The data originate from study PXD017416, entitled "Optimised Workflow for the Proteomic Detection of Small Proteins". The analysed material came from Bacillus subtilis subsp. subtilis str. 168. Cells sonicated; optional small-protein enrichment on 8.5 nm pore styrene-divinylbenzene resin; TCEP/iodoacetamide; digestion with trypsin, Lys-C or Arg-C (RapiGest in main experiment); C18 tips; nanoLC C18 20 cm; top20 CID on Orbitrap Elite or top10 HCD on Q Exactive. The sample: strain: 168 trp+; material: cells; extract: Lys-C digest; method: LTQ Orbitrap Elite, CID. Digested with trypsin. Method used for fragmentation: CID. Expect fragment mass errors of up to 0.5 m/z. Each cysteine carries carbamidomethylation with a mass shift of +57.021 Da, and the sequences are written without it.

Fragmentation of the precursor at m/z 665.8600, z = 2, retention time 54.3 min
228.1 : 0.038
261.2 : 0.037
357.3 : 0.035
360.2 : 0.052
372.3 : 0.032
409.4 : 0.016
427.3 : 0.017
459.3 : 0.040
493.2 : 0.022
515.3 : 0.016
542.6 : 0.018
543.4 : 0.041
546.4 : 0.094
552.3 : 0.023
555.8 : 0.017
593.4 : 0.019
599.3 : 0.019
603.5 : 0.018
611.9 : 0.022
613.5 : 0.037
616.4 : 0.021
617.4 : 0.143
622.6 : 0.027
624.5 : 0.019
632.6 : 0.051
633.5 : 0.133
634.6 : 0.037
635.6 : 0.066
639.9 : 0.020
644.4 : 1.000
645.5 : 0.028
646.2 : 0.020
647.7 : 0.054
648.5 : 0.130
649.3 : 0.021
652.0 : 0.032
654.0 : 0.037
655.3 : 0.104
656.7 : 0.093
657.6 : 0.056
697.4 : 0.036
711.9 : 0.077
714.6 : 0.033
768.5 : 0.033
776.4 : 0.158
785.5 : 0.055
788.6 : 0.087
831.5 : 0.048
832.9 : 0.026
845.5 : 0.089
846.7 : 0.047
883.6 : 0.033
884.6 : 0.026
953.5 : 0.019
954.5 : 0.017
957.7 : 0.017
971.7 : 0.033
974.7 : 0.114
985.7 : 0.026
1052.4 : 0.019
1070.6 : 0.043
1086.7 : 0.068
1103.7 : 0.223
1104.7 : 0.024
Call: VQEWK(+43.01)ASVVNK, probable
Mods: carbamylation on K5
Elemental formula: C59H95N17O18
Monoisotopic mass: 1329.7041 Da
Mass error: +1.0 ppm
Share of listed intensity explained: 34%
Backbone bonds with an ion: 9 of 10
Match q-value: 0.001
Source protein: Dihydrolipoyl dehydrogenase (pdhD, P21880)
Position in protein: 88-98
Observed mass: 1329.705 Da
Order not fixed by the main ion series: N10-K11
Fragment annotation: 261.2 -> y2 +NK | 360.2 -> y3 +V | 459.3 -> y4 +V | 546.4 -> y5 +S | 617.4 -> y6 +A | 788.6 -> y7 +K(+43.01) | 974.7 -> y8 +W | 1103.7 -> y9 +E | 552.3 -> y9++ | 616.4 -> y10++ +Q | 228.1 -> b2 +VQ | 357.3 -> b3 +E | 543.4 -> b4 +W | 714.6 -> b5 +K(+43.01) | 785.5 -> b6 +A | 971.7 -> b8 +SV | 1070.6 -> b9 +V | 1086.7 -> y9-NH3 | 697.4 -> b5-NH3 | 768.5 -> b6-NH3 | 953.5 -> b8-H2O | 656.7 -> precursor-H2O++ | 1104.7 -> y9 isotope